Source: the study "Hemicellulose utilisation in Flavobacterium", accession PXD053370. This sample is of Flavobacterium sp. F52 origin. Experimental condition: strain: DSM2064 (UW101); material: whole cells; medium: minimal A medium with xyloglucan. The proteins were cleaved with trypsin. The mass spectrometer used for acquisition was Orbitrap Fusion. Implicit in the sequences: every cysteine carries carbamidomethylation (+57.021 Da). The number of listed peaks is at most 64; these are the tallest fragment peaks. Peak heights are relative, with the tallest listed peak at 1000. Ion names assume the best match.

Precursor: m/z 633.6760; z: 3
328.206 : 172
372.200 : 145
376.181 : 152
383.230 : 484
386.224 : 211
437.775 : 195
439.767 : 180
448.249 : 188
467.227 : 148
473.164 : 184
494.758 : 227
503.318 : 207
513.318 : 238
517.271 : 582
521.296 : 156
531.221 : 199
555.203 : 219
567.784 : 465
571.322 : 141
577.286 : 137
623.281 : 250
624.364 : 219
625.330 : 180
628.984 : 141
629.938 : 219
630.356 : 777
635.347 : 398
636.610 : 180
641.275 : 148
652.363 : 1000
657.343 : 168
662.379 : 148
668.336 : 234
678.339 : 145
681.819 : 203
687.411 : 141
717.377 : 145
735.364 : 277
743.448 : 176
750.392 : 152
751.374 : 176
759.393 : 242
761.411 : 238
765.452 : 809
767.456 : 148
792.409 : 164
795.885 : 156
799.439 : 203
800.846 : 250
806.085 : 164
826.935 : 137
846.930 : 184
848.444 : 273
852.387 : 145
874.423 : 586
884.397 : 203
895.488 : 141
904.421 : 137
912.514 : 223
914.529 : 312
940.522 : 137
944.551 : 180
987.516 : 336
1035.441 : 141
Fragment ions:
  383.230 b_7^2
  448.249 b_8-17^2
  517.271 y_5
  567.784 y_10^2
  630.356 y_6
  635.347 b_11^2
  652.363 b_6
  759.393 y_7
  765.452 b_7
  799.439 y_15-18^2
  874.423 y_8
  895.488 b_8-17
  912.514 b_8
  987.516 y_9
Proposed sequence: [Delta:H(2)C(2)]-EKSPAIIFIDEIDAVGR [25%]; or another sequence or form [75%]
Neutral mass: 1898.006 Da